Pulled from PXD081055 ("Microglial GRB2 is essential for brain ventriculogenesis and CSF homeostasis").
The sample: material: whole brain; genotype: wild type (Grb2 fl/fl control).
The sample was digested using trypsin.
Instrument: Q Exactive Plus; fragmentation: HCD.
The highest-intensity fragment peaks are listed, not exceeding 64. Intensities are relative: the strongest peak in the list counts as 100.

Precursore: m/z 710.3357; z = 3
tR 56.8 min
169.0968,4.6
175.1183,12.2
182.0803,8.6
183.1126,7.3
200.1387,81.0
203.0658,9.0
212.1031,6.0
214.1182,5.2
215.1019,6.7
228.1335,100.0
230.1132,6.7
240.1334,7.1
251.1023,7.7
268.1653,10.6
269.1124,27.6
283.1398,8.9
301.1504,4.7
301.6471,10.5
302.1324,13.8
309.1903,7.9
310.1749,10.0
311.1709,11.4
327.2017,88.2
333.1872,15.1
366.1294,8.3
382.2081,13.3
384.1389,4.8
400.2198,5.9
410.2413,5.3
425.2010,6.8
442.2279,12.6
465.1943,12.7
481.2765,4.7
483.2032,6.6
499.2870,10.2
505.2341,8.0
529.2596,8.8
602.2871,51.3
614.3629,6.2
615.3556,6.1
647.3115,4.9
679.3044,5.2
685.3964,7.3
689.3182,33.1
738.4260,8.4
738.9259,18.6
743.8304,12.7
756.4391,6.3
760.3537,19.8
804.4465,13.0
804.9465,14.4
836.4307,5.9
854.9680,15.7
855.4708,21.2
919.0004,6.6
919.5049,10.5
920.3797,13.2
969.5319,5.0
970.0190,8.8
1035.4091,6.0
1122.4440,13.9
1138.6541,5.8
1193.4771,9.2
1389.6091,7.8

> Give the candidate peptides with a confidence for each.
AAASVVSGPPVASDC(+57.02)ASPGDSAR
How sure: 99%
Not ruled out: none

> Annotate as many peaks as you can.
[(175.12, "y1"), (333.19, "y3"), (505.23, "y5"), (602.29, "y6"), (301.65, "y6 2+"), (689.32, "y7"), (760.35, "y8"), (920.38, "y9"), (1035.41, "y10"), (1122.44, "y11"), (1193.48, "y12"), (1389.61, "y14"), (743.83, "y15 2+"), (214.12, "b3"), (301.15, "b4"), (400.22, "b5"), (499.29, "b6"), (283.14, "b4-H2O"), (382.21, "b5-H2O"), (481.28, "b6-H2O"), (212.10, "AAS-H2O internal"), (230.11, "AAS internal"), (268.17, "PVA internal")]

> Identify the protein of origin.
Caskin-1 (Caskin1, Q6P9K8), residues 1347 to 1369.

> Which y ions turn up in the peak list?
y1, y3, y5, y6, y7, y8, y9, y10, y11, y12, y14 and y15.

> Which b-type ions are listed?
b3, b4, b5 and b6.